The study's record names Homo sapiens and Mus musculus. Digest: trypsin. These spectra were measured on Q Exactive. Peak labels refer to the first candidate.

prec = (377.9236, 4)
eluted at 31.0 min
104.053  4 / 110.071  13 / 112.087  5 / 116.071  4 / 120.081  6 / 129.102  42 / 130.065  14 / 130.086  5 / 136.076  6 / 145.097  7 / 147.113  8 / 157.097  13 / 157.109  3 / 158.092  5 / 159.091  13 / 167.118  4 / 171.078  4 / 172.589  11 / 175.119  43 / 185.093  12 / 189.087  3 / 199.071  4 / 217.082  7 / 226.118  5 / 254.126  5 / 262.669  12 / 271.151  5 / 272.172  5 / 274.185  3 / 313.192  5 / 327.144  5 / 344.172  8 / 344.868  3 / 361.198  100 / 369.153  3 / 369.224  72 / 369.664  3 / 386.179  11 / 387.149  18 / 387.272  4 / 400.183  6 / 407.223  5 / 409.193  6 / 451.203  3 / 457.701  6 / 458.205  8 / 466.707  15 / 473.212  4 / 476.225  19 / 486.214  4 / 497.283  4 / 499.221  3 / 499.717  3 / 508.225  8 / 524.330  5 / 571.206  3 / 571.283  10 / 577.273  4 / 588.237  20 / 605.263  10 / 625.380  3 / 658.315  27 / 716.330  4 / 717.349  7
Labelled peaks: 112.087 imm R-NH3; 157.109 y1-H2O; 158.092 y1-NH3; 159.091 imm W; 172.589 y2-NH3²⁺; 175.119 y1; 189.087 internal-TD-CO; 199.071 internal-TD-H2O; 217.082 internal-TD; 254.126 b2-NH3; 271.151 b2; 344.172 y2-NH3; 361.198 y2; 369.153 b3-NH3; 386.179 b3; 409.193 b7²⁺; 457.701 b8-H2O²⁺; 466.707 b8²⁺; 473.212 b4; 476.225 y3; 508.225 b9-H2O²⁺; 571.206 b5-NH3; 577.273 y4; 588.237 b5; 716.330 b6
Best candidate: NRDSDKTDTDWR, probability 99%
PTMs: none | Calculated mass: 1507.6651 Da | Precursor mass error: +0.1 ppm | Intensity explained: 45% | Backbone bonds with an ion: 10 of 11 | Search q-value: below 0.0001 | Measured neutral mass: 1507.665 Da